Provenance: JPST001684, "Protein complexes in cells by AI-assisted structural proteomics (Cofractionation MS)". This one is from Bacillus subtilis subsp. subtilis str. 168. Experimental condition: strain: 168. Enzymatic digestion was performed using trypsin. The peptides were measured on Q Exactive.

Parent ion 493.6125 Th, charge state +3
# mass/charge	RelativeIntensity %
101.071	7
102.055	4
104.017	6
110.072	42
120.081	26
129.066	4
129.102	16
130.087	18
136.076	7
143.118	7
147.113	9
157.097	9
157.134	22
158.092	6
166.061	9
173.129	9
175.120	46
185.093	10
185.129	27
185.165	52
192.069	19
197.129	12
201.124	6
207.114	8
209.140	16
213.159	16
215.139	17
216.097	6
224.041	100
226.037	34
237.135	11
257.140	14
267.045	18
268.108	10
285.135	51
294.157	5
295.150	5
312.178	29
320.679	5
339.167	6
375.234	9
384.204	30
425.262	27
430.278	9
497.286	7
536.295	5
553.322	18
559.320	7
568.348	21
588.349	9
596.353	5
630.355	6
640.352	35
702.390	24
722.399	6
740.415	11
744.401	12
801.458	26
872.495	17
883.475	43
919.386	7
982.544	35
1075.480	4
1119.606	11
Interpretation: IVFHVGSVSQIHR - 0.99
Mods: none
Chemical formula: C67H107N21O17
Calculated mass: 1477.8154 Da
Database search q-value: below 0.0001
From protein: Chemotaxis protein CheV (cheV, P37599)
Location: 97-109
Species: Bacillus subtilis
Neutral mass: 1477.816 Da
Ions assigned: 175.12 (y1); 312.18 (y2); 425.26 (y3); 553.32 (y4); 640.35 (y5); 320.68 (y5^2+); 883.48 (y8); 982.54 (y9); 1119.61 (y10); 213.16 (b2); 497.29 (b4); 596.35 (b5); 740.42 (b7); 158.09 (y1-NH3); 295.15 (y2-NH3); 536.30 (y4-NH3); 722.40 (b7-H2O); 185.17 (a2); 294.16 (HVG internal); 384.20 (VFH internal); 101.07 (Q immonium); 110.07 (H immonium); 120.08 (F immonium)